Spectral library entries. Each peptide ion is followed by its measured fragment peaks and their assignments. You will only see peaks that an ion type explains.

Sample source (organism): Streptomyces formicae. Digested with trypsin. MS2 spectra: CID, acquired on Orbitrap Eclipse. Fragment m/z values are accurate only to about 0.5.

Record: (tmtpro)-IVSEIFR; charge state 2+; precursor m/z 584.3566
175.10; 9.3 <y(1)> / 305.18; 22.5 <y(2)-NH3> / 322.18; 3.3 <y(2)> / 390.27; 11.6 <a(1)> / 418.25; 40.3 <b(1) or y(3)-NH3> / 435.30; 66.3 <y(3)> / 436.21; 8.1 <y(3) M+1> / 517.42; 16.5 <b(2)> / 575.30; 59.2 <parent-H2O^2+> / 651.47; 20.1 <y(5)> /
652.39; 6.3 <y(5) M+1> / 715.46; 7.2 <b(4)-H2O> / 732.39; 8.0 <y(6)-H2O> / 733.47; 100.0 <b(4)> / 750.44; 48.0 <y(6)> / 751.48; 7.0 <y(6) M+1> / 846.56; 62.6 <b(5)> / 847.38; 4.0 <b(5) M+1> / 993.61; 38.3 <b(6)> / 994.56; 7.7 <b(6) M+1>
Certainty: 0.99

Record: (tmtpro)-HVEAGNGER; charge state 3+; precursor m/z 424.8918
175.10; 8.0 <y(1)> / 335.70; 14.9 <b(3)^2+> / 361.19; 4.8 <y(3)> / 407.13; 16.3 <y(8)-H2O^2+> / 416.33; 100.0 <y(8)^2+> / 419.06; 13.7 <parent-H2O^3+> / 442.22; 13.5 <b(1)> / 485.74; 12.3 <b(7)^2+> / 532.25; 5.8 <y(5)> / 533.21; 2.7 <y(5) M+1> /
603.21; 9.8 <y(6)> / 732.34; 5.1 <y(7)> / 733.41; 2.8 <y(7) M+1>
Certainty: 0.99

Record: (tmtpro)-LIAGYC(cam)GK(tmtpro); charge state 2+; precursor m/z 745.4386
390.31; 21.1 <a(1)> / 418.29; 75.8 <b(1)> / 451.31; 27.7 <y(1)> / 503.37; 5.2 <a(2)> / 508.22; 10.6 <y(2)> / 531.35; 70.4 <b(2)> / 602.44; 51.0 <b(3)> / 659.42; 22.6 <b(4)> / 668.34; 38.0 <y(3)> / 669.38; 5.2 <y(3) M+1> /
736.36; 40.0 <parent-H2O^2+> / 822.54; 24.9 <b(5)> / 831.44; 18.9 <y(4)> / 888.50; 77.9 <y(5)> / 889.45; 5.8 <y(5) M+1> / 959.43; 100.0 <y(6)> / 960.27; 12.9 <y(6) M+1> / 982.48; 14.8 <b(6)> / 983.55; 5.5 <b(6) M+1> / 1039.54; 18.8 <b(7)> /
1072.57; 89.5 <y(7)> / 1073.51; 19.8 <y(7) M+1>
Certainty: 0.99